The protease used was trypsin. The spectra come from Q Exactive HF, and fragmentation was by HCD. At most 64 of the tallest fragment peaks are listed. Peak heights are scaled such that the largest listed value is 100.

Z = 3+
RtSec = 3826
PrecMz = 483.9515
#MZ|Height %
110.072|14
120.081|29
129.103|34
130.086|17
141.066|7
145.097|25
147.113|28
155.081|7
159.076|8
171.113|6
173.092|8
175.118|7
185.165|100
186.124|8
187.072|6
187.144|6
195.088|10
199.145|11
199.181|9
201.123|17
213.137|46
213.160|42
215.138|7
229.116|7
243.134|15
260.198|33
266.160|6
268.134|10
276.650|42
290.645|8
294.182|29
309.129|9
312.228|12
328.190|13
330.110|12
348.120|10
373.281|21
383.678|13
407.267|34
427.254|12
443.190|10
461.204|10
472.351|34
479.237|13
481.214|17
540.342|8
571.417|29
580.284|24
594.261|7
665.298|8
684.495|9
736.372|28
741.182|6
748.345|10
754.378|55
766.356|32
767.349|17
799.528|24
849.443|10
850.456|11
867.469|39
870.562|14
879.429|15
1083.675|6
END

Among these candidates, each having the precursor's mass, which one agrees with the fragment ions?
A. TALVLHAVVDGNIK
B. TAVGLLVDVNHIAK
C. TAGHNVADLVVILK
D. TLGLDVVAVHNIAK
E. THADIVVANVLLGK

C: TAGHNVADLVVILK.

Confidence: near certain
Assignments: 110.07 = imm. H; 129.10 = y1-H2O; 130.09 = y1-NH3; 145.10 = a2; 147.11 = y1; 155.08 = b2-H2O; 173.09 = b2; 187.14 = y3++; 260.20 = y2; 290.65 = b6++; 309.13 = internal GHN; 312.23 = internal LVV; 373.28 = y3; 383.68 = b8++; 427.25 = internal DLVV; 472.35 = y4; 481.21 = b5; 571.42 = y5; 580.28 = b6; 684.50 = y6; 748.35 = b8-H2O; 766.36 = b8; 799.53 = y7; 870.56 = y8; 879.43 = b9; 1083.68 = y10